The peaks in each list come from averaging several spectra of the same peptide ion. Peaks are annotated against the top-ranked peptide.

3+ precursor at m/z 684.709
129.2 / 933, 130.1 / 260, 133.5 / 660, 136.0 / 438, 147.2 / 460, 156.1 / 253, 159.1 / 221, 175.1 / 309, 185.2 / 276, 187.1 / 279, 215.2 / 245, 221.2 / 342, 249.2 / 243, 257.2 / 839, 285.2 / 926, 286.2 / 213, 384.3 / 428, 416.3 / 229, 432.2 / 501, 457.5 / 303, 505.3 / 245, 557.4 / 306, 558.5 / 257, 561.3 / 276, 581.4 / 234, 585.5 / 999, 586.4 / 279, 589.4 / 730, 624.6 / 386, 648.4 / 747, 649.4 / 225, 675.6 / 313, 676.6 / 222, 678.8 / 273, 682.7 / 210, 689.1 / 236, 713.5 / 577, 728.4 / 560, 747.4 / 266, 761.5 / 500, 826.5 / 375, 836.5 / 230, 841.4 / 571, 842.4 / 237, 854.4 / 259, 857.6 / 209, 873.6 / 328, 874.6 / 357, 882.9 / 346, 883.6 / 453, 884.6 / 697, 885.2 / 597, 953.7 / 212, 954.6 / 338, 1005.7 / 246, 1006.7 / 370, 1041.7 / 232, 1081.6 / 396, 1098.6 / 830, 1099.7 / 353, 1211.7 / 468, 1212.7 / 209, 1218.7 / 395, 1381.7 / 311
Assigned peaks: 147.2 (y1), 585.5 (y5), 713.5 (y6), 826.5 (y7), 1041.7 (y9), 1211.7 (y11), 884.6 (y17^2+), 285.2 (b2), 581.4 (b6), 728.4 (b7), 841.4 (b8), 953.7 (b18^2+), 129.2 (y1-18), 257.2 (a2), 954.6 (y8 or b9), 1098.6 (y10 or b11), 678.8 (precursor-18^3+), 586.4 (y5 M+1), 842.4 (b8 M+1), 1212.7 (y11 M+1)
ID: HFPAGAFIIGSQIQPANRK
Confidence: very strong
Also possible: none in contention
Molecular formula: C94H146N28O24
Intensity explained: 41%
Bonds covered: 9 of 18

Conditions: Taxon: Zea mays. Fragmentation technique: HCD. Fragment masses are of low resolution, good to about 0.5 m/z.